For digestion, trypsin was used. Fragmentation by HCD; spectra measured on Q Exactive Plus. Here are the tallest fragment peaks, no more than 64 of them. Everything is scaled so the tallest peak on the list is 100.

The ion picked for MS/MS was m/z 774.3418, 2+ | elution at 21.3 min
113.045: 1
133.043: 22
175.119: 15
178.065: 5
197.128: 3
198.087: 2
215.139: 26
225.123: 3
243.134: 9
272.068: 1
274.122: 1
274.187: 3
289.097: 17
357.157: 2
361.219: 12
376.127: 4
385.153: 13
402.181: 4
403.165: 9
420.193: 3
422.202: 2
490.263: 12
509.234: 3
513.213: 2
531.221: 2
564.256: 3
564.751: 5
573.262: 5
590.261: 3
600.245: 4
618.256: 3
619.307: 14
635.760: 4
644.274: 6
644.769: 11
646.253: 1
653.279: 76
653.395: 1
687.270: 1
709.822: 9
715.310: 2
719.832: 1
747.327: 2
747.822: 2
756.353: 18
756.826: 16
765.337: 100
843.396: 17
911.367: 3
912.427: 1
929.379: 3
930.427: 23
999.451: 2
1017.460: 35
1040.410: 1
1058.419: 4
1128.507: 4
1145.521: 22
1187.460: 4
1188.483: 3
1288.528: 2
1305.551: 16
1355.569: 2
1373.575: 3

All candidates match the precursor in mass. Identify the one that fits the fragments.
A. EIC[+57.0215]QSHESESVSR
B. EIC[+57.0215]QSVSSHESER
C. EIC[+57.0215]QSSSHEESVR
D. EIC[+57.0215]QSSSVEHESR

Final answer: C, EIC[+57.0215]QSSSHEESVR. Ion types: b and y; matched: 16 for A, 14 for B, 23 for C and 17 for D.

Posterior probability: 0.99
Fragment ions: 765.337 precursor-H2O^2, 653.279 y11^2, 1017.460 y9, 215.139 a2, 930.427 y8, 133.043 imm C(cam), 1145.521 y10, 289.097 int(C[+57.0215]Q), 843.396 y7, 1305.551 y11, 175.119 y1, 619.307 y5, 385.153 b3-H2O, 361.219 y3, 490.263 y4, 644.769 y11-NH3^2, 243.134 b2, 709.822 y12^2, 403.165 b3, 644.274 y11-H2O^2, 573.262 y10^2, 564.751 y10-NH3^2, 1187.460 b10, 600.245 b5-H2O, 376.127 int(C[+57.0215]QS), 402.181 int(IC[+57.0215]Q), 1058.419 b9, 225.123 b2-H2O, 618.256 b5, 509.234 y9^2, 911.367 b8-H2O, 590.261 a5, 274.187 y2, 564.256 y10-H2O^2, 1373.575 b12, 929.379 b8, 513.213 b4-H2O, 999.451 y9-H2O, 531.221 b4, 422.202 y7^2, 1288.528 y11-NH3, 274.122 int(IC[+57.0215]), 687.270 b6-H2O, 1040.410 b9-H2O